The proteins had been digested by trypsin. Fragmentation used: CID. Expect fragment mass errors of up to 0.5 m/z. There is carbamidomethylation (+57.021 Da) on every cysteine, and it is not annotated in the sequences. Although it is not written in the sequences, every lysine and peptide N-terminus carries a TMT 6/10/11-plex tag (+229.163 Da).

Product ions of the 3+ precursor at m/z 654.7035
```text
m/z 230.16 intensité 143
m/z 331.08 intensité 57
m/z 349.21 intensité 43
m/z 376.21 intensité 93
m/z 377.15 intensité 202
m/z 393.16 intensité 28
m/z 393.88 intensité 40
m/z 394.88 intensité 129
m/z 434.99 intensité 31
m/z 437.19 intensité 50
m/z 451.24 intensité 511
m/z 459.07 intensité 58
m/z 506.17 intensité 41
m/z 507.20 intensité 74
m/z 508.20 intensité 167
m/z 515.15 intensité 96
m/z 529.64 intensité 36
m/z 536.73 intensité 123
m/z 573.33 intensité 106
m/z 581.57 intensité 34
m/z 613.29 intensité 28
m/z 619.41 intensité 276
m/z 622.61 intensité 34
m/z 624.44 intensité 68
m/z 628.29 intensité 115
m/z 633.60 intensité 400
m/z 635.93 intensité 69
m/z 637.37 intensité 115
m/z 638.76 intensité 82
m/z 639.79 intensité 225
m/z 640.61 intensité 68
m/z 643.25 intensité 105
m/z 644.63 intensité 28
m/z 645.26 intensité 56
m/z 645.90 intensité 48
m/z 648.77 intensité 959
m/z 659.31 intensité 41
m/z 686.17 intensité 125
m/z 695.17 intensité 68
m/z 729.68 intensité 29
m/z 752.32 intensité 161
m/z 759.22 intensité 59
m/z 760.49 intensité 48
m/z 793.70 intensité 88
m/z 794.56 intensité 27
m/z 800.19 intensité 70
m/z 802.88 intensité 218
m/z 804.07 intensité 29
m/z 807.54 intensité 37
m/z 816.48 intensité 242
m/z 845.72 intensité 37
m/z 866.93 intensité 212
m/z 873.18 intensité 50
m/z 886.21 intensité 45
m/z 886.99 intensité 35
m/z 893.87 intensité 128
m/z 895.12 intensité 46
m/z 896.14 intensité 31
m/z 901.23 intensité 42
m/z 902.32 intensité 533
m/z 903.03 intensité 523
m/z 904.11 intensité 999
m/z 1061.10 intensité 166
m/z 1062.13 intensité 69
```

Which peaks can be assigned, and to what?
376.21 y1 +K
638.76 y9(2+)
752.32 y11(2+) +NI
816.48 y12(2+) +Q
331.08 b1 +T
230.16 b2(2+) +Q
573.33 b3 +N
536.73 b8(2+)
659.31 b10(2+) +NM
648.77 p-H2O(3+)

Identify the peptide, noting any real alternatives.
TQNINSNANMLRK
Chance of being right: 0.99

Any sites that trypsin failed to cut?
1, namely after R12.

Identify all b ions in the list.
b1, b2, b3, b8 and b10.

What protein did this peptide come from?
Cytoskeleton-associated protein 5 (Ckap5, A2AGT5), residues 1442 to 1454.